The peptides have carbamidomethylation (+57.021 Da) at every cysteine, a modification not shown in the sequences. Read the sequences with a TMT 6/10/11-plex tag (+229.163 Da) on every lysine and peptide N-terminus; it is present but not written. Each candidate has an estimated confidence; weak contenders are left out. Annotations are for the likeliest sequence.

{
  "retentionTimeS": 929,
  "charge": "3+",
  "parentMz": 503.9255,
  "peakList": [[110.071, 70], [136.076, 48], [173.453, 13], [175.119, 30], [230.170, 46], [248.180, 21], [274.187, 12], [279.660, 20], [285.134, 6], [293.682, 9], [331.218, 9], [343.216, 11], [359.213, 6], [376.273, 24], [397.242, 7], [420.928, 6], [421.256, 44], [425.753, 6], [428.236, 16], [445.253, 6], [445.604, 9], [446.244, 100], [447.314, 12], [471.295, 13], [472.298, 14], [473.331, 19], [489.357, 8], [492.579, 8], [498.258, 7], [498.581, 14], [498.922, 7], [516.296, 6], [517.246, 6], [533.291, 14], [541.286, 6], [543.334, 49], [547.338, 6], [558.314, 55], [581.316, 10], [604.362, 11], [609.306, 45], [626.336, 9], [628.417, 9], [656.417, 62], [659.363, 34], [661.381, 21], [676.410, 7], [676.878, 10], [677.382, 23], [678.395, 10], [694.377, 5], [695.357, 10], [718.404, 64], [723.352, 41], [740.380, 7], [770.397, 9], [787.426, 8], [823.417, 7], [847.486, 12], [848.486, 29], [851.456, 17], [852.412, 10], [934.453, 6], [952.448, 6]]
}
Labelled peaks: 175.12 [y1 +R], 274.19 [y2 +V], 421.26 [y3 +F], 558.31 [y4 +H], 279.66 [y4^2+], 659.36 [y5 +T], 787.43 [y6 +Q], 331.22 [b1 +T], 446.24 [b2 +D], 609.31 [b3 +Y], 723.35 [b4 +N], 952.45 [b6 +QT], 541.29 [y4-17], 770.40 [y6-17], 428.24 [b2-18], 934.45 [b6-18], 581.32 [a3], 695.36 [a4], 498.26 [precursor-17^3+], 285.13 [internal-HF], 110.07 [H immonium], 136.08 [Y immonium], 230.17 [tag ion]
ID: TDYNQTHFVR (prob. 99%)
Modifications: only the fixed ones
Precursor error: -1.9 ppm
Explained intensity: 51%
From protein: Magnesium-protoporphyrin IX monomethyl ester [oxidative] cyclase, chloroplastic (CRD1, Q9M591)
Taxon: Arabidopsis thaliana
Measured neutral mass: 1508.755 Da

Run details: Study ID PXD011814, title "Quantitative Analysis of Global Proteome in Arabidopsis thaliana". Organism(s): Arabidopsis thaliana. Liquid nitrogen grinding, urea lysis, TCA precipitation, trypsin digestion, TMT 6-plex labelling, high pH RP-HPLC into 18 fractions, nanoLC-MS/MS on Q Exactive with EASY-nLC 1000. Sample details: material: seedling. For digestion, trypsin was used. Recorded with HCD fragmentation (instrument: Q Exactive).